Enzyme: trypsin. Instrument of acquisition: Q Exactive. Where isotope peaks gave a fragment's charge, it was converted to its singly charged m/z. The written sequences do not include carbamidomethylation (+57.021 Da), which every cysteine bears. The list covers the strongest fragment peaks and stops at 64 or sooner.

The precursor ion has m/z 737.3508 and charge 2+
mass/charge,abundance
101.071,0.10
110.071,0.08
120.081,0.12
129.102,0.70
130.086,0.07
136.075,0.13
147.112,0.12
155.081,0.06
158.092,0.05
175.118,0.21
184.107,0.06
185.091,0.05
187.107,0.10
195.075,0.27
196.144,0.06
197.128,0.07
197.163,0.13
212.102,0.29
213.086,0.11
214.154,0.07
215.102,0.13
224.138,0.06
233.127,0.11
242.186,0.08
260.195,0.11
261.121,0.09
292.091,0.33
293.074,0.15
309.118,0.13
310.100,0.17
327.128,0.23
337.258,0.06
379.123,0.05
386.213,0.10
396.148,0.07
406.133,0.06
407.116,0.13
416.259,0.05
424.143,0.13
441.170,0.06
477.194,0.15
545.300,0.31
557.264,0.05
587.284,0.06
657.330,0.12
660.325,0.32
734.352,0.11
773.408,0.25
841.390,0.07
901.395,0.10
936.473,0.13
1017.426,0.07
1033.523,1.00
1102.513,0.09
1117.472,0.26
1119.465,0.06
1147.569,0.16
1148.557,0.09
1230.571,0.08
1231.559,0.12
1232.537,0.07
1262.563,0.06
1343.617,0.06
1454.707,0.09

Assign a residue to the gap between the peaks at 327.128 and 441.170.
Delta = 114.042; match: asparagine (N) (residue mass 114.043).

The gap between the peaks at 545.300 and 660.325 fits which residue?
Taking the difference yields 115.025, in agreement with aspartate (D), residue mass 115.027.

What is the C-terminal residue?
It is arginine (R).

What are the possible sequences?
NPDNPYIDEQLR (confidence 0.99)

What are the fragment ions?
1033.523 y8 | 660.325 y5 | 545.300 y4 | 212.102 b2 | 195.075 b2-NH3 | 773.408 y6 | 327.128 b3 | 175.118 y1 | 310.100 b3-NH3 | 1147.569 y9 | 936.473 y7 | 424.143 b4-NH3 | 136.075 imm Y | 309.118 b3-H2O | 213.086 int. PD | 233.127 int. PY-CO | 101.071 imm Q | 261.121 int. PY | 184.107 a2 | 441.170 b4 | 185.091 int. PD-CO | 416.259 y3 | 158.092 y1-NH3

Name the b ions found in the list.
b2, b3 and b4.

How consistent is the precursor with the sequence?
The calculated m/z is 737.3521, so the error is -1.7 ppm.

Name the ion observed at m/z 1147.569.
That's y9 at m/z 1147.569, in other words the last 9 residues (NPYIDEQLR), charge 1+.

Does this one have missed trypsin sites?
Count: 0.